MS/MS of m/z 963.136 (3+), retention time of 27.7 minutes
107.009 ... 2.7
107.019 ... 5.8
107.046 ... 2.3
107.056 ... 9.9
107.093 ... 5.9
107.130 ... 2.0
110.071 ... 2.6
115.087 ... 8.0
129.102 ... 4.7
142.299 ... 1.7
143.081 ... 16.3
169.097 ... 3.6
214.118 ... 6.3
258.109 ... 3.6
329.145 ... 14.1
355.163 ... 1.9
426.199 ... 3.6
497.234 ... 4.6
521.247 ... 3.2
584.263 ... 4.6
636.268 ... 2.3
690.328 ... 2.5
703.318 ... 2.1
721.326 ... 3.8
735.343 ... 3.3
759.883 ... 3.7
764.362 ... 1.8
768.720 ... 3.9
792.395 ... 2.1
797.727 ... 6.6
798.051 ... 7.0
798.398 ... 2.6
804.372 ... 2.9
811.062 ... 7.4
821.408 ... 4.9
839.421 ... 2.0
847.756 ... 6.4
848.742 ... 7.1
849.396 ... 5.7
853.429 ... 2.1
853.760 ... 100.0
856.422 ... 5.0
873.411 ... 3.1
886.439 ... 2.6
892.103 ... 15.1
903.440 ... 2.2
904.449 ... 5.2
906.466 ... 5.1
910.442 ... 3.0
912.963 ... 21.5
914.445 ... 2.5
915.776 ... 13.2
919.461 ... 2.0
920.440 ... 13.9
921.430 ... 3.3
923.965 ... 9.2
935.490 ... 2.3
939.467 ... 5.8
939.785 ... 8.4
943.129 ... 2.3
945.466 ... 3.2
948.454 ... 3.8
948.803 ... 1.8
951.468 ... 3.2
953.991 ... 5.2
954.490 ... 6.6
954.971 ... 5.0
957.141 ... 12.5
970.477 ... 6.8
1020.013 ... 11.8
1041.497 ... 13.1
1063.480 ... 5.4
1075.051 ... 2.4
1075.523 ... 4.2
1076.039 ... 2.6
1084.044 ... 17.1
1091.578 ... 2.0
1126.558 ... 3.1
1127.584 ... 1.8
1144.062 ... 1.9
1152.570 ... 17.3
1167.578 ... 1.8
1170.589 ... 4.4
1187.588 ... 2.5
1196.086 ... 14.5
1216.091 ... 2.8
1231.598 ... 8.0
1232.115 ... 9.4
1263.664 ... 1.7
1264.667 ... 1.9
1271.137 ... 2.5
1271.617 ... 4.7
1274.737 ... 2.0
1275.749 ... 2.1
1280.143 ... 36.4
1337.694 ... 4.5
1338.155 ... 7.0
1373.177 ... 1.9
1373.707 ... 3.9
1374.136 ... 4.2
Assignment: AAADPASHQVDIALTRNDGTCFRWSGK (high, 99%)
Share of listed intensity explained: 49%; Bonds covered: 13 of 26; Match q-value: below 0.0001
Matched peaks: 1041.497 = y9, 521.247 = y9^2+, 764.362 = y13^2+, 856.422 = y15^2+, 912.963 = y16^2+, 970.477 = y17^2+, 1020.013 = y18^2+, 1084.044 = y19^2+, 1152.570 = y20^2+, 1196.086 = y21^2+, 1231.598 = y22^2+, 1280.143 = y23^2+, 892.103 = y24^3+, 1373.177 = y25^2+, 915.776 = y25^3+, 143.081 = b2, 214.118 = b3, 329.145 = b4, 426.199 = b5, 497.234 = b6, 584.263 = b7, 721.326 = b8, 849.396 = b9, 948.454 = b10, 1063.480 = b11, 923.965 = b18^2+, 129.102 = y1-H2O, 904.449 = y16-NH3^2+, 1075.051 = y19-H2O^2+, 1075.523 = y19-NH3^2+, 1144.062 = y20-NH3^2+, 1187.588 = y21-NH3^2+, 1271.137 = y23-H2O^2+, 1271.617 = y23-NH3^2+, 703.318 = b8-H2O, 115.087 = a2, 957.141 = precursor-H2O^3+, 169.097 = internal PA, 258.109 = internal AAD, 355.163 = internal AADP, 110.071 = imm. H

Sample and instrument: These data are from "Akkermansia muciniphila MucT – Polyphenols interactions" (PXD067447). The biological material was derived from Akkermansia muciniphila ATCC BAA-835. The sample: strain: MucT (ATCC BAA-835); material: cells; medium: basal medium; treatment: vehicle control; time: 21 h. Cleavage enzyme: trypsin. Instrument = Orbitrap Exploris 480; fragmentation = HCD.